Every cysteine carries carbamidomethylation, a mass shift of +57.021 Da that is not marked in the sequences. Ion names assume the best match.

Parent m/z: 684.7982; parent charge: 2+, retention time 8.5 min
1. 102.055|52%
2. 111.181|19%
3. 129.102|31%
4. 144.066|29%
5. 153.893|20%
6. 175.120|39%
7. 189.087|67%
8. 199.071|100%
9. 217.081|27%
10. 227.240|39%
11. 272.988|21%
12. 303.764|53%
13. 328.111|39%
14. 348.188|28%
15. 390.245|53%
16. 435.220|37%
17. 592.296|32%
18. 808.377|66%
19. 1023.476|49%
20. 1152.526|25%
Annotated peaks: 175.12 y1, 390.25 y3, 592.30 y5, 808.38 y7, 1023.48 y9, 1152.53 y10, 217.08 b2, 199.07 b2-H2O, 328.11 b3-H2O, 189.09 a2, 102.06 Imm-E
Sequence: DTESQSESDSKR
Estimated confidence: 99%
Modified residues: none | Elemental formula: C51H85N17O27 | Calculated monoisotopic mass: 1367.5801 Da | Bond coverage: 6 of 11 | Taxon: Drosophila melanogaster | Observed mass: 1367.582 Da

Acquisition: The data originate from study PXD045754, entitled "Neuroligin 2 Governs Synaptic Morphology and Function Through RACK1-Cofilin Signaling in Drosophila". Sample: Drosophila melanogaster. Pull-down of protein complexes from Drosophila adult head lysates with GFP-Trap agarose or GST antibody plus Protein A/G agarose; trypsin digestion; LC-MS/MS on Q Exactive; searched against UniProt Drosophila proteins. Sample details: extract: affinity pull-down. Peptides were produced with trypsin as the protease. The instrument in this experiment was Q Exactive; ions were fragmented by HCD.